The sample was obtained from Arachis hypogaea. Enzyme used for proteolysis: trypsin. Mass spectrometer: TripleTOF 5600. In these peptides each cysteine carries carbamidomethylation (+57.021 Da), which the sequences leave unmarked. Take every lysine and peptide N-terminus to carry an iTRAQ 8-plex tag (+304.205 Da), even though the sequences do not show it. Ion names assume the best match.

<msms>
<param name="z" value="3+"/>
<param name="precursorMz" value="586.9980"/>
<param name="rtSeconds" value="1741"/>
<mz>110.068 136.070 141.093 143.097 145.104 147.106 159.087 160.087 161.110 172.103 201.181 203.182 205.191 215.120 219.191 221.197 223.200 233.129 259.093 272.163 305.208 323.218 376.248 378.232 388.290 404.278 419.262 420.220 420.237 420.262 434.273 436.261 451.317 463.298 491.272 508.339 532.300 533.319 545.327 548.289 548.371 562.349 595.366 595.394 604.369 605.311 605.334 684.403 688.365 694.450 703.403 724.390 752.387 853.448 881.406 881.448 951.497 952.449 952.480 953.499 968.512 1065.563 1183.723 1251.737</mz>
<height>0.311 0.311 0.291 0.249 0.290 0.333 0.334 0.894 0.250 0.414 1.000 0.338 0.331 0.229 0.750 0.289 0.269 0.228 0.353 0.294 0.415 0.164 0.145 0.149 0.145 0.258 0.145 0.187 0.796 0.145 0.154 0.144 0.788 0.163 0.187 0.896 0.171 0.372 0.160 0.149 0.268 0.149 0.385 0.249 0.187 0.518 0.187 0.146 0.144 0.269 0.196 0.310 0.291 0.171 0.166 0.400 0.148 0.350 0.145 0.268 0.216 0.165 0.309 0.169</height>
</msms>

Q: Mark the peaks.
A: 451.32 [y1], 508.34 [y2], 595.37 [y3], 694.45 [y4], 420.24 [b1], 491.27 [b2], 548.29 [b3], 605.31 [b4], 752.39 [b5], 881.45 [b6], 952.48 [b7], 1065.56 [b8], 724.39 [a5]

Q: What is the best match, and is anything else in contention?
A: DAGGFEALVSGK
Confidence: very strong

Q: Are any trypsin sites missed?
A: No.